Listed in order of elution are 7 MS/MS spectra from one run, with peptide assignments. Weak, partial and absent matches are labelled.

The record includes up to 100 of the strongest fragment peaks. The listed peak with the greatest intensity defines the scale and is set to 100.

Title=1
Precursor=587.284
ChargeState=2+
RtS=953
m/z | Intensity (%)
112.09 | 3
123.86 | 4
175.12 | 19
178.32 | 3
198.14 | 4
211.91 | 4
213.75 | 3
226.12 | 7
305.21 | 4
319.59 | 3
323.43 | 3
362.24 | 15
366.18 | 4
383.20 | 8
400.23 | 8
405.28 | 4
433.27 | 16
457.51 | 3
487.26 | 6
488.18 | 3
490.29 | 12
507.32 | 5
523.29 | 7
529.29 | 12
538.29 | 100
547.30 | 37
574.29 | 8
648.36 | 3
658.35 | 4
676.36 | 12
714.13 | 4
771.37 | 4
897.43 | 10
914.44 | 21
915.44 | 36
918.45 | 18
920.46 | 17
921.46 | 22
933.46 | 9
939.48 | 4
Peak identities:
112.09: R-NH3 immonium
175.12: y1
226.12: int. PQ
305.21: whole tag
362.24: b1
383.20: y3-NH3
400.23: y3
405.28: a2
433.27: b2
487.26: y4
538.29: precursor-H3PO4 2+
574.29: y5
676.36: b5-H3PO4
Rank 1: (tmtpro)-GAS(ph)SSPQR
Reliability: very likely, 90%
Competing matches: (tmtpro)-GASS(ph)SPQR (long shot, 5%)
Formula: C38[13C]7H78N13[15N]2O19P
Observed mass: 1172.553 Da

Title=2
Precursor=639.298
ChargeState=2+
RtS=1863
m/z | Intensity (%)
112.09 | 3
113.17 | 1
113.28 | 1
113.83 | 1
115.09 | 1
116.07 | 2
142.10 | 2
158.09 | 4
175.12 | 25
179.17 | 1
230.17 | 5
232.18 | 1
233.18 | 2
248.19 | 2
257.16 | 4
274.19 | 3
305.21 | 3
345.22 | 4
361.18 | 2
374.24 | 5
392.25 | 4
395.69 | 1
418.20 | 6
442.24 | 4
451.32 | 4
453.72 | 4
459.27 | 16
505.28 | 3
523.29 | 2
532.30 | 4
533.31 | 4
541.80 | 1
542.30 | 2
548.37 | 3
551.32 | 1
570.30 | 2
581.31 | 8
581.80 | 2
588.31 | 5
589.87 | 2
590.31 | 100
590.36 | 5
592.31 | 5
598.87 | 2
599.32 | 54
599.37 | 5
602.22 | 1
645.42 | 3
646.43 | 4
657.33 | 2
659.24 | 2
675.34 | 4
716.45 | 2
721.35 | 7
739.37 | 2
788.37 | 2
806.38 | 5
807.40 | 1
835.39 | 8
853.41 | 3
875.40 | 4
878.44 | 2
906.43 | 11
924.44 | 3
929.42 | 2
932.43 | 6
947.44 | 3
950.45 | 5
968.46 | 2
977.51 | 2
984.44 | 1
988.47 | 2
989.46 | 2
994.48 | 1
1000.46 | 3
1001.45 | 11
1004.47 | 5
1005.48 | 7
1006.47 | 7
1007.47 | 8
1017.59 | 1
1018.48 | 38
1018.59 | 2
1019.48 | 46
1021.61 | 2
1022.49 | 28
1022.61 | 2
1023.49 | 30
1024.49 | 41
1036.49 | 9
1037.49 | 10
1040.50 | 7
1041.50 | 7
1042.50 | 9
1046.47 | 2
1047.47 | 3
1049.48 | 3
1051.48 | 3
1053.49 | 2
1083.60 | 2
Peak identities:
112.09: R-NH3 immonium
158.09: y1-NH3
175.12: y1
257.16: y2-NH3
274.19: y2
305.21: whole tag
345.22: y3
392.25: b1
442.24: y4-NH3
459.27: y4
505.28: b2-H2O
523.29: b2
570.30: y5-H2O
588.31: y5
590.31: precursor-H3PO4 2+
592.31: b3-H3PO4
657.33: y6-H3PO4
721.35: b4-H3PO4
788.37: y7-H3PO4
835.39: b5-H3PO4
906.43: b6-H3PO4
Rank 1: (tmtpro)-SMS(ph)ENAVR
Reliability: likely, 70%
Competing matches: (tmtpro)-S(ph)MSENAVR (long shot, 25%)
Observed mass: 1276.581 Da

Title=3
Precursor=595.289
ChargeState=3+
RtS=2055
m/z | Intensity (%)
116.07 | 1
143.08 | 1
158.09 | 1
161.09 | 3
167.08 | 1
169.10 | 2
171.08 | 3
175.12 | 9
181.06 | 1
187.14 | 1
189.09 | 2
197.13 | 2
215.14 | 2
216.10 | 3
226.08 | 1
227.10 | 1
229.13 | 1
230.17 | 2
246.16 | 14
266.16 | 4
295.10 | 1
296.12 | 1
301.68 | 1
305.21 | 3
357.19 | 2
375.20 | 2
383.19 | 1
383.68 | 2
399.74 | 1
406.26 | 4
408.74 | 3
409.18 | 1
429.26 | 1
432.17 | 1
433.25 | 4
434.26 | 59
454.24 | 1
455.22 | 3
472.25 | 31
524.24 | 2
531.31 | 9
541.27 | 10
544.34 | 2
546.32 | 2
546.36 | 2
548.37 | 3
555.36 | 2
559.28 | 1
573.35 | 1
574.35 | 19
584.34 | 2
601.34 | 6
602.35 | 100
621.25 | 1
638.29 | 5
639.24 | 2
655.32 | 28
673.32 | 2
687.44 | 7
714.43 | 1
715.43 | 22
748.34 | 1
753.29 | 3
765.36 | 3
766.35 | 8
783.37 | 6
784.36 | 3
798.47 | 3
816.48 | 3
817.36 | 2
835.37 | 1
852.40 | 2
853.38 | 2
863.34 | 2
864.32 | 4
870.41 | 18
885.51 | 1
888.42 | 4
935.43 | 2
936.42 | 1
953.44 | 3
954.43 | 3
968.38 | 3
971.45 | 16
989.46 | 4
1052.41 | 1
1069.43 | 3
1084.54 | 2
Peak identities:
158.09: y1-NH3
161.09: int. TS-CO
169.10: int. PA
171.08: int. TS-H2O
175.12: y1
187.14: int. IT-CO
189.09: int. TS
197.13: int. IT-H2O
215.14: int. IT
216.10: int. SQ
227.10: int. PE
229.13: y2-NH3
246.16: y2
305.21: whole tag
357.19: y3-H2O
375.20: y3
406.26: a1
432.17: y7-H2O 2+
434.26: b1
454.24: y4-H2O
455.22: y4-NH3
472.25: y4
531.31: b2
541.27: y5-H3PO4
574.35: a3
584.34: b3-H2O
602.35: b3
655.32: y6-H3PO4
687.44: a4
715.43: b4
753.29: y6
783.37: y7-H3PO4
798.47: b5-H2O
816.48: b5
863.34: y7-H2O
864.32: y7-NH3
870.41: y8-H3PO4
885.51: b6-H2O
968.38: y8
971.45: y9-H3PO4
1052.41: y9-NH3
1069.43: y9
1084.54: y10-H3PO4
Rank 1: (tmtpro)-EPAITSQNS(ph)PEAR
Reliability: near certain, 99%
Formula: C65[13C]7H120N19[15N]2O29P
Observed mass: 1782.845 Da

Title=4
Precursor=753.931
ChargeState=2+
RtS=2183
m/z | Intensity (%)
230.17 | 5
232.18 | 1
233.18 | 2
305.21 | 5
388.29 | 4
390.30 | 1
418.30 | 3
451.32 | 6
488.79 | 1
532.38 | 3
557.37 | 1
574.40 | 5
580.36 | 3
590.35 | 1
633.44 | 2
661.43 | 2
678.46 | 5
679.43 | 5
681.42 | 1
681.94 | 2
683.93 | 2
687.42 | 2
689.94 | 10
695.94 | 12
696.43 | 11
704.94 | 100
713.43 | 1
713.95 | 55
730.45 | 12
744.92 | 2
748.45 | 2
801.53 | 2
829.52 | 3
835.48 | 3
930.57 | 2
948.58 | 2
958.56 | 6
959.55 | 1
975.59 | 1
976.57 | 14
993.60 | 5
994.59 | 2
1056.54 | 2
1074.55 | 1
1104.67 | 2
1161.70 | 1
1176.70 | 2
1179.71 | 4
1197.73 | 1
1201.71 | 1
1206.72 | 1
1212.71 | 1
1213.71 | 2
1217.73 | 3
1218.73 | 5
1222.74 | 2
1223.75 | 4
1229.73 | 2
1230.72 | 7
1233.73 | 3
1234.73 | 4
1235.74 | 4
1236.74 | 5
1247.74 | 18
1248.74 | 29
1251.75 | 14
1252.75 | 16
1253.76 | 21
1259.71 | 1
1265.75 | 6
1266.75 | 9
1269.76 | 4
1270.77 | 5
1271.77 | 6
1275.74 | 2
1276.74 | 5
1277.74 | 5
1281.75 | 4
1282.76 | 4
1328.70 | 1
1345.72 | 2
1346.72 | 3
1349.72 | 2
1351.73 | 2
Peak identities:
305.21: whole tag
390.30: a1
418.30: b1
451.32: y1
557.37: b2-NH3
574.40: b2
580.36: y2
633.44: a3
661.43: b3
679.43: y3
704.94: precursor-H3PO4 2+
730.45: b4-H3PO4
744.92: precursor-H2O 2+
748.45: y4-H3PO4
829.52: b5-H3PO4
835.48: y5-H3PO4
958.56: b6-H3PO4
1056.54: b6
Rank 1: (tmtpro)-IRSS(ph)VEK(tmtpro)
Reliability: very likely, 95%
Formula: C50[13C]14H114N13[15N]4O21P
Observed mass: 1505.847 Da

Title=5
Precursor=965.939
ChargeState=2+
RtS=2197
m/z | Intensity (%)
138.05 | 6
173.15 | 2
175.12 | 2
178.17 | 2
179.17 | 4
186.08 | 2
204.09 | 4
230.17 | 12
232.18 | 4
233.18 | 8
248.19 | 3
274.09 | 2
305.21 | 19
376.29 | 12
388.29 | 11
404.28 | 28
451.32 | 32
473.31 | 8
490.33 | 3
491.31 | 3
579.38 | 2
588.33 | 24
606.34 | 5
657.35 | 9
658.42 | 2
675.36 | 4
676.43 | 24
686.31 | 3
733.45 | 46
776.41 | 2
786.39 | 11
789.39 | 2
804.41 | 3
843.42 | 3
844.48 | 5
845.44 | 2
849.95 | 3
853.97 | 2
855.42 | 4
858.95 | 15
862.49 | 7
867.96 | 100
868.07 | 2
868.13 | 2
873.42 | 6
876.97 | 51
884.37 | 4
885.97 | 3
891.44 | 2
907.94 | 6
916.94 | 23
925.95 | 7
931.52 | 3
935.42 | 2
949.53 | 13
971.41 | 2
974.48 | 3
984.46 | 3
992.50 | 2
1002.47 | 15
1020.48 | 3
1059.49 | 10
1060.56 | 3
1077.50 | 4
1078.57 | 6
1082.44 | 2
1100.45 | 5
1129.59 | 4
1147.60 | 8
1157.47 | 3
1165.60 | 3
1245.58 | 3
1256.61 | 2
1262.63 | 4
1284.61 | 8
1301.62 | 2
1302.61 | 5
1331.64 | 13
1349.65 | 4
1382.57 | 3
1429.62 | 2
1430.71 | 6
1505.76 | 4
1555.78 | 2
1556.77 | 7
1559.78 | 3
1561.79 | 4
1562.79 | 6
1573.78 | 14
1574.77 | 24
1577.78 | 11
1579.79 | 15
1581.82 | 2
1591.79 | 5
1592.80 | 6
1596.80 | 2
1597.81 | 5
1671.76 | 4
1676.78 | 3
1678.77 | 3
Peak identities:
305.21: whole tag
376.29: a1
404.28: b1
451.32: y1
473.31: b2-H3PO4
579.38: y2
588.33: b3-H3PO4
658.42: y3-H2O
676.43: y3
686.31: b3
733.45: y4
844.48: y5-H2O
862.49: y5
884.37: b5-H3PO4
916.94: precursor-H3PO4 2+
931.52: y6-H2O
949.53: y6
971.41: b6-H3PO4
1060.56: y7-H2O
1078.57: y7
1100.45: b7-H3PO4
1157.47: b8-H3PO4
1245.58: y8
1262.63: y9-H3PO4
1382.57: b10-H3PO4
1429.62: y10-H3PO4
Rank 1: (tmtpro)-VS(ph)DS(ph)ESEGPQK(tmtpro)
Reliability: very likely, 85%
Competing matches: (tmtpro)-VS(ph)DSES(ph)EGPQK(tmtpro) (long shot, 15%)
Formula: C62[13C]14H127N15[15N]4O34P2
Observed mass: 1929.863 Da

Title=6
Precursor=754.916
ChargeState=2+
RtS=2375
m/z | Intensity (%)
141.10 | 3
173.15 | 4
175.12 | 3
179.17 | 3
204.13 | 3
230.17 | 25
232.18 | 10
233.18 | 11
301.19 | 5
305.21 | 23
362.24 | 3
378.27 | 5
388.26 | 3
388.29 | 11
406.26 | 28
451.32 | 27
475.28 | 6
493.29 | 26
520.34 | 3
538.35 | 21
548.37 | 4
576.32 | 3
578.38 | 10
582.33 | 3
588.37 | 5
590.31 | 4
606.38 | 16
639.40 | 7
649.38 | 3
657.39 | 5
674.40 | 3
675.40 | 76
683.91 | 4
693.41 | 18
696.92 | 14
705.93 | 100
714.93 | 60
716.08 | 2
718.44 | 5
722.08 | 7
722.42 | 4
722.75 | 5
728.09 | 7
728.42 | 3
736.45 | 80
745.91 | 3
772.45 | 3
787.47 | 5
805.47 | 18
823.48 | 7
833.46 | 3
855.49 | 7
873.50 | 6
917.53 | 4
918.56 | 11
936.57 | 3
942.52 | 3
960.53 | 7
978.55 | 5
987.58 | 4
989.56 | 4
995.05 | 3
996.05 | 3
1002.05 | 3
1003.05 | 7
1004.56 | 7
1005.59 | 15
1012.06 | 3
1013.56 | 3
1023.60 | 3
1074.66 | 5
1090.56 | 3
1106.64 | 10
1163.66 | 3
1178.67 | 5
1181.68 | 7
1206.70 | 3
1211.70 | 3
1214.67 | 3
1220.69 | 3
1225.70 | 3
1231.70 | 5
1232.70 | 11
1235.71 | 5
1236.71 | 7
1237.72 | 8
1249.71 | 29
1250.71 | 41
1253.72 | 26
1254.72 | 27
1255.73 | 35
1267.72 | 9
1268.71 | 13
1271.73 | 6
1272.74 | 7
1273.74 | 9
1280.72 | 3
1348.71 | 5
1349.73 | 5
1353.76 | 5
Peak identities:
305.21: whole tag
378.27: a1
406.26: b1
451.32: y1
475.28: b2-H2O
493.29: b2
520.34: y2-H2O
538.35: y2
578.38: a3
588.37: b3-H2O
606.38: b3
639.40: y3
675.40: b4-H3PO4
705.93: precursor-H3PO4 2+
718.44: y4-H2O
736.45: y4
745.91: precursor-H2O 2+
772.45: b5-H3PO4
805.47: y5-H3PO4
873.50: b6-H3PO4
918.56: y6-H3PO4
960.53: b7-H3PO4
1005.59: y7-H3PO4
Rank 1: (tmtpro)-TSLS(ph)PTSK(tmtpro)
Reliability: near certain, 99%
Formula: C50[13C]14H112N11[15N]4O23P
Observed mass: 1507.817 Da

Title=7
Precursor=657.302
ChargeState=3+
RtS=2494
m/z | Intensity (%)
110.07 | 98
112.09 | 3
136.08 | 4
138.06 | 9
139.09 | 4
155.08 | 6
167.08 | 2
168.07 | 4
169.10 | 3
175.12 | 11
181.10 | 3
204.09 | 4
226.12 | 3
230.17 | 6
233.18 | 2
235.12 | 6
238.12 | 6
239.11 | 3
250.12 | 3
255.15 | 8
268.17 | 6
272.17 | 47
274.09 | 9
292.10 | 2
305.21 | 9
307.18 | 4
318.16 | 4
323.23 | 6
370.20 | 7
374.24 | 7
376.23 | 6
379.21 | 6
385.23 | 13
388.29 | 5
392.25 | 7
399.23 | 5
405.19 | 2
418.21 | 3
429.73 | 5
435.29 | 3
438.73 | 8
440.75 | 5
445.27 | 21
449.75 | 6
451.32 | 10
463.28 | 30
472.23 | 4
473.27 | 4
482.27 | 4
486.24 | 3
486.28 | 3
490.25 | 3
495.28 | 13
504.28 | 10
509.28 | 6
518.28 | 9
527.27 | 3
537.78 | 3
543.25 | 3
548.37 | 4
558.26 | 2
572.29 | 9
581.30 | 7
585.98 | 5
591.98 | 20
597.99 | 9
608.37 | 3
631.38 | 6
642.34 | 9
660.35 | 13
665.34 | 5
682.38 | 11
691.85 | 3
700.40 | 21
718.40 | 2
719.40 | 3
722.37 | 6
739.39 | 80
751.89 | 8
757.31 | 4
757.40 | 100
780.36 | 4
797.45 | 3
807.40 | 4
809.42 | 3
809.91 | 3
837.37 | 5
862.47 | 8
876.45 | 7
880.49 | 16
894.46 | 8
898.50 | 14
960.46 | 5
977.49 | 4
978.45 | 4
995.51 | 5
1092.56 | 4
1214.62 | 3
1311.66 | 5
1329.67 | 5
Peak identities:
110.07: H immonium
112.09: R-NH3 immonium
155.08: int. PG
169.10: int. AP
175.12: y1
235.12: int. HP
239.11: int. TH
255.15: y2-NH3
268.17: int. PGL
272.17: y2
305.21: whole tag
370.20: y7-H3PO4 2+
392.25: b1
435.29: a2
438.73: y8-H3PO4 2+
445.27: b2-H2O
463.28: b2
472.23: y4-H3PO4
490.25: int. PTHPG
518.28: b8-H3PO4 2+
537.78: y10-H3PO4 2+
558.26: b8-H2O 2+
631.38: b4
642.34: y6-H3PO4
691.85: b11-H2O 2+
700.40: b5-H3PO4
739.39: y7-H3PO4
780.36: b5-H2O
797.45: b6-H3PO4
837.37: y7
876.45: y8-H3PO4
898.50: b7-H3PO4
977.49: y9-H3PO4
Rank 1: (tmtpro)-SAPAS(ph)PTHPGLMS(ph)PR
Reliability: very likely, 90%
Formula: C72[13C]7H131N21[15N]2O29P2S
Observed mass: 1968.884 Da

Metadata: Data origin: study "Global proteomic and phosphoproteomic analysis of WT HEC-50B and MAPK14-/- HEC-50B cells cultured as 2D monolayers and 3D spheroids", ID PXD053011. Source organism: Homo sapiens. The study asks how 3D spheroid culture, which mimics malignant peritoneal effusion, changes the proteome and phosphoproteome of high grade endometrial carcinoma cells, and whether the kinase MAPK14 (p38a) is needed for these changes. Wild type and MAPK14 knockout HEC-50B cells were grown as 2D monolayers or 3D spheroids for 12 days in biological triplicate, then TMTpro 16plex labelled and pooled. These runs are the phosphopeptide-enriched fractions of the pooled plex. The sample: strain: HEC-50B; material: cells; time: 12 days culture; extract: phosphopeptides (Fe-NTA enrichment); mixed conditions: wild type and MAPK14 knockout, 2D monolayer and 3D spheroid; fraction: 4. The protein sample was treated with trypsin for digestion. Mass spectrometer Orbitrap Exploris 480, fragmentation HCD.